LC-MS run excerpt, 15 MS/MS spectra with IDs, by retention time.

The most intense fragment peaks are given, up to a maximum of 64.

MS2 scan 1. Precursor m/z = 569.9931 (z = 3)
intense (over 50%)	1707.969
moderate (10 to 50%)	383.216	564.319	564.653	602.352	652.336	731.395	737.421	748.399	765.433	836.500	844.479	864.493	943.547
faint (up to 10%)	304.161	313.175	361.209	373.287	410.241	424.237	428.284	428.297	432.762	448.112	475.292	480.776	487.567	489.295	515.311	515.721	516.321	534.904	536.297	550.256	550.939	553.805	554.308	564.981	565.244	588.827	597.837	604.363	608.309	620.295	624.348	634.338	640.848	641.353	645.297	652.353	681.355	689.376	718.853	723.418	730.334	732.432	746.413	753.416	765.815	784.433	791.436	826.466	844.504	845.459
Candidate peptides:
1. KKEEHIVLESSPLAK (confident)
Interpreted peaks: 383.216 -> b6(2+), 424.237 -> b7-NH3(2+), 428.284 -> y4, 480.776 -> b8-NH3(2+), 489.295 -> b8(2+), 515.311 -> y5, 553.805 -> b9(2+), 554.308 -> b9(2+) M+1, 564.319 -> parent-NH3(3+), 588.827 -> b10-NH3(2+), 602.352 -> y6, 624.348 -> a5, 634.338 -> b5-H2O, 640.848 -> b11(2+), 641.353 -> b11(2+) M+1, 652.336 -> b5, 689.376 -> b12(2+), 731.395 -> y7, 748.399 -> b6-NH3, 765.433 -> b6, 826.466 -> y8-H2O, 836.500 -> a7, 844.479 -> y8, 864.493 -> b7, 943.547 -> y9, 1707.969 -> parent

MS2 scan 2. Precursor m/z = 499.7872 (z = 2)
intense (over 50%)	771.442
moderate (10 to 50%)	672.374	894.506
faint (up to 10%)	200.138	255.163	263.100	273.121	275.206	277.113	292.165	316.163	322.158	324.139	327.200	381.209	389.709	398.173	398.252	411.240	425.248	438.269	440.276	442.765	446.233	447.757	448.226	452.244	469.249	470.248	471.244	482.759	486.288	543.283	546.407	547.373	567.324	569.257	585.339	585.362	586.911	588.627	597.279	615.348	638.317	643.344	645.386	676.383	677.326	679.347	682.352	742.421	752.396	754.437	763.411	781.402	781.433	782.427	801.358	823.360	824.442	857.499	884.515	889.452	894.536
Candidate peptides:
1. NIVSFYKK (confident)
Interpreted peaks: 200.138 -> a2, 275.206 -> y2, 292.165 -> int YK, 327.200 -> b3, 398.173 -> int SFY, 438.269 -> y3, 442.765 -> y7(2+), 543.283 -> b5-H2O, 567.324 -> y4-H2O, 585.339 -> y4, 672.374 -> y5, 771.442 -> y6, 884.515 -> y7

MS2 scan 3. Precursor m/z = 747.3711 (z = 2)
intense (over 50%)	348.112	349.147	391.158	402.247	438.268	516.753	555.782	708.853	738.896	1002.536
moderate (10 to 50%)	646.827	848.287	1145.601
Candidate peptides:
1. NSFITSNYEYKK (probable)
Interpreted peaks: 349.147 -> b3, 438.268 -> y3, 516.753 -> y8(2+), 646.827 -> y10(2+), 1145.601 -> y9

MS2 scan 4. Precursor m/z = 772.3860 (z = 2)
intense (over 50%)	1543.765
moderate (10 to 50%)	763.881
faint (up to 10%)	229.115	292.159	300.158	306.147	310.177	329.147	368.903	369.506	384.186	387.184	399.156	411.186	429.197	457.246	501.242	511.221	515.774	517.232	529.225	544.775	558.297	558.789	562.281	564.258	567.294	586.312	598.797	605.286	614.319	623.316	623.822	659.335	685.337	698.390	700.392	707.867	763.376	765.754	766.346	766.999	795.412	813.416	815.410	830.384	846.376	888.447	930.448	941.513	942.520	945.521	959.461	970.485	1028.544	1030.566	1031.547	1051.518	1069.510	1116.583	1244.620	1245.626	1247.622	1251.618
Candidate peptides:
1. EAVESSKDIQFYK (confident)
Interpreted peaks: 300.158 -> b3, 310.177 -> y2, 411.186 -> b4-H2O, 429.197 -> b4, 457.246 -> y3, 558.297 -> y9(2+), 567.294 -> y4-H2O, 698.390 -> y5, 707.867 -> y12(2+), 763.376 -> parent-H2O(2+), 763.881 -> parent-NH3(2+), 795.412 -> y6-H2O, 813.416 -> y6, 941.513 -> y7, 1028.544 -> y8, 1069.510 -> b10-H2O, 1244.620 -> y10, 1245.626 -> y10 M+1, 1543.765 -> parent

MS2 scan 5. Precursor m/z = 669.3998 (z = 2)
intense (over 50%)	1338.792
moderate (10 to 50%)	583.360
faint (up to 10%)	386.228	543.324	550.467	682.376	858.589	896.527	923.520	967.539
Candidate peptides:
1. EVRPTVITAVPR (probable)
Interpreted peaks: 543.324 -> y5, 682.376 -> b6, 896.527 -> b8, 967.539 -> b9

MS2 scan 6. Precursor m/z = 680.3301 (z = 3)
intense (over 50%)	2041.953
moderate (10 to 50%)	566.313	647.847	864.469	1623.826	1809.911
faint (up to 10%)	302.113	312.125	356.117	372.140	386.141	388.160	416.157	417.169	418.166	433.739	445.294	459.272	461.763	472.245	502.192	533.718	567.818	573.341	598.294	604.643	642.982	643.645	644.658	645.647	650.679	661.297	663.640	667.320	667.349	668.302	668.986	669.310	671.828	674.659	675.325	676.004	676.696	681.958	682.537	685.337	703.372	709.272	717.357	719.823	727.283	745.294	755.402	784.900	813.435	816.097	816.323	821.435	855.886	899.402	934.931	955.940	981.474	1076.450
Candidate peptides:
1. NDWGGSQYPAVPGHEIVGR (probable)
Interpreted peaks: 388.160 -> a3, 416.157 -> b3, 566.313 -> y11(2+), 573.341 -> y5, 647.847 -> y12(2+), 674.659 -> parent-NH3(3+), 703.372 -> y13-NH3(2+), 727.283 -> b7-H2O, 745.294 -> b7, 755.402 -> y14(2+), 864.469 -> y8, 1076.450 -> b10, 1623.826 -> y16, 1809.911 -> y17

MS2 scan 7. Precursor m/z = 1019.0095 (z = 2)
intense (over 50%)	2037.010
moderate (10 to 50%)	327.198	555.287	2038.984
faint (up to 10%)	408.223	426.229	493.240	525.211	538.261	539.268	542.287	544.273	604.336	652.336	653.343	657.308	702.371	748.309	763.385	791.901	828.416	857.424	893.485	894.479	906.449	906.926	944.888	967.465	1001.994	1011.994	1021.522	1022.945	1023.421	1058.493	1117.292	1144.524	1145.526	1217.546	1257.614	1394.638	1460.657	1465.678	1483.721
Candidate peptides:
1. NIVNNPQLSNDQGVSYFK (probable)
Interpreted peaks: 327.198 -> b3, 538.261 -> b5-NH3, 544.273 -> y4, 555.287 -> b5, 652.336 -> b6, 763.385 -> b7-NH3, 828.416 -> y7, 893.485 -> b8, 1144.524 -> y10, 1145.526 -> y10 M+1, 1257.614 -> y11, 1465.678 -> y13-NH3

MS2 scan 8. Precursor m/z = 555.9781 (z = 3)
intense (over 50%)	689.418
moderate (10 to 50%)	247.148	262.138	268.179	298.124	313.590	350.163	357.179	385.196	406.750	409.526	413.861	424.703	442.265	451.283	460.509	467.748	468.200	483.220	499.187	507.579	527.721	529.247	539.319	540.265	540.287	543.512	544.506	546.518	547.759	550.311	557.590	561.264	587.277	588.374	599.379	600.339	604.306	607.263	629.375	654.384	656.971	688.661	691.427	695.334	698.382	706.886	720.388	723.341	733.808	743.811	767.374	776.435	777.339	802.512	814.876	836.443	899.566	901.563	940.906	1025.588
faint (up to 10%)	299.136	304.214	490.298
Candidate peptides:
1. TKYYPNPITNITIK (probable)
Interpreted peaks: 442.265 -> int ITNI, 539.319 -> int PITNI, 550.311 -> parent-NH3(3+), 588.374 -> y5, 689.418 -> y6, 767.374 -> b6, 802.512 -> y7, 899.566 -> y8

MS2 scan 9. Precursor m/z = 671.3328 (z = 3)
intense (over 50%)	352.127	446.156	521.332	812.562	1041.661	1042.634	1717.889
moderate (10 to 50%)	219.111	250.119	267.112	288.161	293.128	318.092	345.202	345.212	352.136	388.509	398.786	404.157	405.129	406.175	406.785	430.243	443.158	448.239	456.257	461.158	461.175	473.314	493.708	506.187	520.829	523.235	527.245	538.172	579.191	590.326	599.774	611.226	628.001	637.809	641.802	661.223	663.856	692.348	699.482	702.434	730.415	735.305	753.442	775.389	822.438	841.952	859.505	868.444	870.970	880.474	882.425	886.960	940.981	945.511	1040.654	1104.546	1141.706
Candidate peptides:
1. MYGDSDAMTPMIILKPTK (confident)
Interpreted peaks: 318.092 -> int DSD, 345.212 -> y3, 352.136 -> b3, 406.785 -> y7(2+), 473.314 -> y4, 520.829 -> y9(2+), 699.482 -> y6, 812.562 -> y7, 940.981 -> y17(2+), 1040.654 -> y9, 1141.706 -> y10, 1717.889 -> y16

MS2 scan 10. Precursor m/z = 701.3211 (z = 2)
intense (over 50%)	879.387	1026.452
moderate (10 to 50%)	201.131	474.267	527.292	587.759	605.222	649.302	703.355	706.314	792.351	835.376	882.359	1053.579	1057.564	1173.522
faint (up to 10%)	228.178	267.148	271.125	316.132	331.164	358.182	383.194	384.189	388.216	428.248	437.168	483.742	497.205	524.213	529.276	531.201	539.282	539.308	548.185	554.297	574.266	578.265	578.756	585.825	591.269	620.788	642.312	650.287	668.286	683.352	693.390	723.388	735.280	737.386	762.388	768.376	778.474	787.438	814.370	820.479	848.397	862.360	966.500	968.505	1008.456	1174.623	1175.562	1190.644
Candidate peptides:
1. DIFFSSDWEQK (probable)
Interpreted peaks: 358.182 -> b3-H2O, 437.168 -> int FSSD, 578.265 -> y9-H2O(2+), 578.756 -> y9-NH3(2+), 792.351 -> y6, 862.360 -> y7-NH3, 879.387 -> y7, 1008.456 -> y8-H2O, 1026.452 -> y8, 1173.522 -> y9

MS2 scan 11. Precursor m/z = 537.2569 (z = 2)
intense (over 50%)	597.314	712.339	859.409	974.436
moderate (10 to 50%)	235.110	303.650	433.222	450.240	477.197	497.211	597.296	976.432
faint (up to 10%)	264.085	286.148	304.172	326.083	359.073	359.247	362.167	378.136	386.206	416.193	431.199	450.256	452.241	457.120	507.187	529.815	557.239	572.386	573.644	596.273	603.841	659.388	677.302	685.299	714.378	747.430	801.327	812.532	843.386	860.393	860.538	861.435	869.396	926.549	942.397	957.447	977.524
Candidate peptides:
1. VDFDFFQR (confident)
Interpreted peaks: 286.148 -> y2-NH3, 362.167 -> b3, 433.222 -> y3-NH3, 477.197 -> b4, 557.239 -> int FDFF, 597.314 -> y4, 712.339 -> y5, 859.409 -> y6, 974.436 -> y7

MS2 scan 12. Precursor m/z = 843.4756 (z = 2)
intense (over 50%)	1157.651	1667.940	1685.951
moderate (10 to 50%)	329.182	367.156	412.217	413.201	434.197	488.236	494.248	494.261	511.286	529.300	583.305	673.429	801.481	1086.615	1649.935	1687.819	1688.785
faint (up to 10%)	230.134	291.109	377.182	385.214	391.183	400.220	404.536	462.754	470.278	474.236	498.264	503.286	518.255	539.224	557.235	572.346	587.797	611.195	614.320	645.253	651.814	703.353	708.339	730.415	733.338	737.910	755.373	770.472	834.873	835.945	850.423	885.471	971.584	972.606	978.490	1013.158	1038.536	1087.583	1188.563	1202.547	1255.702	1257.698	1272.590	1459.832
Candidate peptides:
1. QVTTVADGLQGLVTGVK (probable)
Interpreted peaks: 329.182 -> b3, 412.217 -> b4-H2O, 413.201 -> b4-NH3, 511.286 -> b5-H2O, 529.300 -> b5, 583.305 -> b6-NH3, 673.429 -> y7, 801.481 -> y8, 885.471 -> b9, 971.584 -> y10, 1086.615 -> y11, 1157.651 -> y12, 1685.951 -> parent

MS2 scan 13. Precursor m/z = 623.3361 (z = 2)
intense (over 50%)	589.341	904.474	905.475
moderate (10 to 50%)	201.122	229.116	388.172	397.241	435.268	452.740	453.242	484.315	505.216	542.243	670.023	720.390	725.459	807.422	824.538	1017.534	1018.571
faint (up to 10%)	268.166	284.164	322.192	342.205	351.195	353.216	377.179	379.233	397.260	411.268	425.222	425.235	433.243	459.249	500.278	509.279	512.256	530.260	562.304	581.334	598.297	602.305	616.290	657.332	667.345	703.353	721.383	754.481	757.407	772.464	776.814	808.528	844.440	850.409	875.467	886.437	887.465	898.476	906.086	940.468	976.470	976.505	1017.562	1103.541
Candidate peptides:
1. VEIPSMPGIFR (confident)
Interpreted peaks: 201.122 -> a2, 229.116 -> b2, 268.166 -> int PGI, 322.192 -> y2, 342.205 -> b3, 435.268 -> y3, 452.740 -> y8(2+), 500.278 -> y9-H2O(2+), 509.279 -> y9(2+), 589.341 -> y5, 657.332 -> b6, 703.353 -> y6-NH3, 720.390 -> y6, 807.422 -> y7, 904.474 -> y8, 905.475 -> y8 M+1, 1017.562 -> y9

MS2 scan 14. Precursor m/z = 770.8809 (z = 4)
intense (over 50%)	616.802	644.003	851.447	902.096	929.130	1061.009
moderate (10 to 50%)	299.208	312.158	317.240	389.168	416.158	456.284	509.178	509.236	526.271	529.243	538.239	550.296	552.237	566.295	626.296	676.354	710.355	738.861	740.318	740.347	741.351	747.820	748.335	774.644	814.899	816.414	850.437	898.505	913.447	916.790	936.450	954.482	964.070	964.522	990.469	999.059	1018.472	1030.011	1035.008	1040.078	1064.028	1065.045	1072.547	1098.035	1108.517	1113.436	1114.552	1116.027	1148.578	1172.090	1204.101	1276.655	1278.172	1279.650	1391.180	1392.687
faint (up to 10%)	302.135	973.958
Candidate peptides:
1. IWDNPNLTAELNAYNPERDKFFDIGK (probable)
Interpreted peaks: 299.208 -> y3-H2O, 302.135 -> int TAE, 416.158 -> int WDN, 529.243 -> b4, 626.296 -> b5, 676.354 -> y11(2+), 740.347 -> b6, 814.899 -> y13(2+), 850.437 -> y14(2+), 851.447 -> y22(3+), 936.450 -> b8-H2O, 954.482 -> b8, 1064.028 -> y18(2+), 1114.552 -> y19(2+), 1276.655 -> y22(2+), 1391.180 -> y24(2+)

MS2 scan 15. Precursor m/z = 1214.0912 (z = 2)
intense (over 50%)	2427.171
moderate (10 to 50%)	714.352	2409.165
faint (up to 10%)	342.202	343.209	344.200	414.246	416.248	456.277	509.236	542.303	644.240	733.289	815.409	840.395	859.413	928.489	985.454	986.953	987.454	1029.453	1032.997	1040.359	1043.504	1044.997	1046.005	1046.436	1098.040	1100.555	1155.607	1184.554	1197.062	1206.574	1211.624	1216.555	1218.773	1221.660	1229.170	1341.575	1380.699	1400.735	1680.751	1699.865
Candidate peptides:
1. DLLIDC[+57.0215]QGNWGNILTGDGAAAPR (probable)
Interpreted peaks: 342.202 -> b3, 343.209 -> y3, 414.246 -> y4, 542.303 -> y6, 714.352 -> y8, 815.409 -> y9, 840.395 -> b7-H2O, 928.489 -> y10, 986.953 -> y19(2+), 987.454 -> y19(2+) M+1, 1029.453 -> b9, 1043.504 -> y20(2+), 1155.607 -> y12, 1380.699 -> y14-H2O, 2427.171 -> parent

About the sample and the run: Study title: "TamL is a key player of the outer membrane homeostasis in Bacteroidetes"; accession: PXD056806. Sample: Flavobacterium johnsoniae. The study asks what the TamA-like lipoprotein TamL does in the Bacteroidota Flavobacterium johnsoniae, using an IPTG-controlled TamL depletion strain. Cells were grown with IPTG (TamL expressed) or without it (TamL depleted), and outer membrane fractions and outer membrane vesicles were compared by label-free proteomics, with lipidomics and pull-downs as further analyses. Outer membrane or OMV proteins digested by FASP with trypsin; nanoLC (C18 Aurora 25 cm, 60 min gradient) on timsTOF Pro with DDA-PASEF. Conditions of this sample: medium: CYE medium. The protein sample was treated with trypsin for digestion. Mass spectrometer: timsTOF Pro.